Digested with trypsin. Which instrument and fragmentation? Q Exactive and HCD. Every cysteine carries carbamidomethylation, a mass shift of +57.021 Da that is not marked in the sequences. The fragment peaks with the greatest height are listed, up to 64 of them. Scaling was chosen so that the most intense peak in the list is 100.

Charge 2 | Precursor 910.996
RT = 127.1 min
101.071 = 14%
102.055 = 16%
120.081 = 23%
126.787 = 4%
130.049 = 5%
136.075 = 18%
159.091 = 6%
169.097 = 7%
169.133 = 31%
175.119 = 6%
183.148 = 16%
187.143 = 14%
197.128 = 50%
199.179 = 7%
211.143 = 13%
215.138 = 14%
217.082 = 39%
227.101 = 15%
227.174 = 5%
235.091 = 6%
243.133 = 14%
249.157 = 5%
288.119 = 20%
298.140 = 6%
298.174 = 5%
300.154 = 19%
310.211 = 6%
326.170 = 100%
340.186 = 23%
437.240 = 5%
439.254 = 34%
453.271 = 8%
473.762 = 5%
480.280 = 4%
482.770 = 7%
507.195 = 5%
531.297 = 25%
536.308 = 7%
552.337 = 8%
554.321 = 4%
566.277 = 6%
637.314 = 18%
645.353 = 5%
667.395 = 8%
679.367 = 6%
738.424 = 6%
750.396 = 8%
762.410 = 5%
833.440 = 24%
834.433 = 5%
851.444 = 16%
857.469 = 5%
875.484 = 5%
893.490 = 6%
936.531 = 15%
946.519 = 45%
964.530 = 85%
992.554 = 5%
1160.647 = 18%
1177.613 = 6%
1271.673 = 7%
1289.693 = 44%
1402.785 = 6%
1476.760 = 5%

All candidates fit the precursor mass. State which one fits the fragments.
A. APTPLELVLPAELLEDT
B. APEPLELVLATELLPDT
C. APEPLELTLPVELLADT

The answer is C, APEPLELTLPVELLADT.

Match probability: 98%
Identified fragments: 102.055 y1-H2O | 169.097 b2 | 217.082 y2-H2O | 235.091 y2 | 288.119 y3-H2O | 298.140 b3 | 300.154 LAD internal | 310.211 LPV internal | 326.170 PVE internal | 340.186 EPL internal | 437.240 PEPL internal | 439.254 LPVE internal | 453.271 PLEL internal | 552.337 PVELL internal | 566.277 PEPLE internal | 637.314 b6 | 667.395 PLELTL internal | 679.367 PEPLEL internal | 750.396 b7 | 833.440 b8-H2O | 851.444 b8 | 857.469 y8 | 936.531 a9 | 946.519 b9-H2O | 964.530 b9 | 1160.647 b11 | 1271.673 b12-H2O | 1289.693 b12 | 1402.785 b13